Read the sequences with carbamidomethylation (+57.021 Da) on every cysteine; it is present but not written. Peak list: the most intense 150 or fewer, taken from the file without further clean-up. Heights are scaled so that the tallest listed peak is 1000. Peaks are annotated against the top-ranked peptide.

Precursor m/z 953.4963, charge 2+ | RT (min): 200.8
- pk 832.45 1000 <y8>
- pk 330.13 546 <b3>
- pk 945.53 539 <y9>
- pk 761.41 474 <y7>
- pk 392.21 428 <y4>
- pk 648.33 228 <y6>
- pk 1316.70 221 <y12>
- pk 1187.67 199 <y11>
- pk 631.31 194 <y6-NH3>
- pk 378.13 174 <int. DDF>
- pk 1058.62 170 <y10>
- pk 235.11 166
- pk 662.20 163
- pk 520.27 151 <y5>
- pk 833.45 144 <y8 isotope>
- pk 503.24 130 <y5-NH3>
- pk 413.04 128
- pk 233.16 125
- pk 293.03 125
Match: VDDFLEELLAIQQTGSK
Confidence in the match: 99%
Modified residues: none
Molecular formula: C84H136N20O30
Theoretical neutral mass: 1904.9731 Da
Explained intensity: 87%
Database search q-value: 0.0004
Neutral mass: 1904.978 Da

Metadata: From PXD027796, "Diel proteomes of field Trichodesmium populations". Sample details: organism: Trichodesmium; material: colonies of mixed morphology; setting: open ocean surface, subtropical Atlantic; extract: SDS protein extract, tryptic digest. Digested with trypsin. MS instrument: Q Exactive HF.